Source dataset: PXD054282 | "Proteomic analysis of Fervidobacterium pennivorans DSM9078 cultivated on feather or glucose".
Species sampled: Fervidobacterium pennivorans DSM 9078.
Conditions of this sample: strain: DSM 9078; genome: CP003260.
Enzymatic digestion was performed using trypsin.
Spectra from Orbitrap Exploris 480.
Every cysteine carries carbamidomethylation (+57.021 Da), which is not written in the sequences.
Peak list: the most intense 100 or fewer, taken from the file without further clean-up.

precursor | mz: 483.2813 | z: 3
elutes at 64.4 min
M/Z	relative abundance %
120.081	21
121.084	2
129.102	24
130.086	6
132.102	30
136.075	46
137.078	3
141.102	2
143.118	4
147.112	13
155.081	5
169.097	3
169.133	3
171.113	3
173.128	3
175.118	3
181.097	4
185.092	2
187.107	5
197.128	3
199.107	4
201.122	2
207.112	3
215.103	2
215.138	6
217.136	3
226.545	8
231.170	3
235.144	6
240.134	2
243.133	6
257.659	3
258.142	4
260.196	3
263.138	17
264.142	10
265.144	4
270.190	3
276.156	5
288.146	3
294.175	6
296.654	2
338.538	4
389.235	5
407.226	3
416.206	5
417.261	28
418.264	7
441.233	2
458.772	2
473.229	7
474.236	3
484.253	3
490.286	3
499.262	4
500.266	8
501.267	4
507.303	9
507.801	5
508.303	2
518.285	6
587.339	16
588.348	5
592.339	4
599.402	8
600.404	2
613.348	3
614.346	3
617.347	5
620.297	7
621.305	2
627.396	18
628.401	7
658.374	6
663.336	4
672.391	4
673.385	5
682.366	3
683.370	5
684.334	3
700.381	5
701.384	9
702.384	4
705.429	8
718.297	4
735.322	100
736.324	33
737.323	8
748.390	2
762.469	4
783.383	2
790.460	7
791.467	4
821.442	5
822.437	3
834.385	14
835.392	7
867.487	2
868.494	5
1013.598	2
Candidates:
1. RIFPLYAPTIEK, probability 99%
PTMs: none
Monoisotopic mass: 1446.8235 Da
Protein's organism: Fervidobacterium pennivorans
Residues whose order the peaks leave open: R1-I2
Annotated peaks:
* 120.081 = Imm-F
* 121.084 = Imm-F M+1
* 129.102 = y1-H2O
* 130.086 = y1-NH3
* 136.075 = Imm-Y
* 137.078 = Imm-Y M+1
* 147.112 = y1
* 257.659 = b4 2+
* 258.142 = y2-H2O
* 270.190 = b2
* 276.156 = y2
* 294.175 = y5 2+
* 389.235 = y3
* 417.261 = b3
* 418.264 = b3 M+1
* 441.233 = int PTIE
* 490.286 = y4
* 587.339 = y5
* 588.348 = y5 M+1
* 599.402 = a5
* 600.404 = a5 M+1
* 627.396 = b5
* 628.401 = b5 M+1
* 658.374 = y6
* 762.469 = a6
* 790.460 = b6
* 791.467 = b6 M+1
* 821.442 = y7